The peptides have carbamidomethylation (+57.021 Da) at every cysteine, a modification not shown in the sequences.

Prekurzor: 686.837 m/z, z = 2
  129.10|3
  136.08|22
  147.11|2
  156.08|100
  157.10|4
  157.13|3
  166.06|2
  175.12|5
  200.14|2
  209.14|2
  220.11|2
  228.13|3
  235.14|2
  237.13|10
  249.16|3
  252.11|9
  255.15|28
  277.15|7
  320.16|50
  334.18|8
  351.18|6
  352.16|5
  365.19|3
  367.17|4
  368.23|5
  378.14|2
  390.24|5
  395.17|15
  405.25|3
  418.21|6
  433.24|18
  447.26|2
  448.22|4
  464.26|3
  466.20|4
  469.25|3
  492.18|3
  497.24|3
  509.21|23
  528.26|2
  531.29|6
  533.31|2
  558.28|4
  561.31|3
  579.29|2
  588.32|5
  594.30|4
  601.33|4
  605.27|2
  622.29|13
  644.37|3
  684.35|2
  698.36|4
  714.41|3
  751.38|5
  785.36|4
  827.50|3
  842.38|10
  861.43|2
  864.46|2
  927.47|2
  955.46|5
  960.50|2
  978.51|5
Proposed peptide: [Carbamyl]-DVHNIYGLYVH
Est. probability: 0.99
Modifications: carbamylation on the N-terminus
Molecular formula: C63H89N17O18
Matched intensity: 72%
Source protein: Neutral alpha-glucosidase AB (GANAB, Q14697)
Location: 570-580
Protein's organism: Homo sapiens
Fragment assignments: 156.08 [y1], 255.15 [y2], 509.21 [b4], 136.08 [immonium Y], 433.24 [int(GLYV)], 395.17 [b3], 622.29 [b5], 237.13 [y2-H2O], 842.38 [b7], 252.11 [int(HN)], 334.18 [int(IYG)], 277.15 [int(IY)], 418.21 [y3], 351.18 [int(VHN)], 531.29 [y4], 751.38 [y6], 978.51 [y8], 955.46 [b8], 588.32 [y5], 448.22 [int(NIYG)], 367.17 [a3], 558.28 [y9²⁺], 785.36 [b6], 594.30 [a5], 365.19 [int(HNI)], 497.24 [int(YGLY)], 249.16 [int(IY-CO)], 492.18 [b4-NH3], 464.26 [int(VHNI)], 228.13 [int(NI)], 864.46 [y7], 528.26 [int(HNIY)], 200.14 [int(NI-CO)], 927.47 [a8], 447.26 [int(IYGL)], 605.27 [b5-NH3]

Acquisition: In terms of species, the sample is from Homo sapiens. Sample conditions: clinical group: histologically normal; time: adult; material: CD4+ T cells; extract: basic reversed-phase peptide fractionation; method: basic reversed-phase fractionation, LTQ Orbitrap Elite; fraction: 11. Fragmentation type: HCD.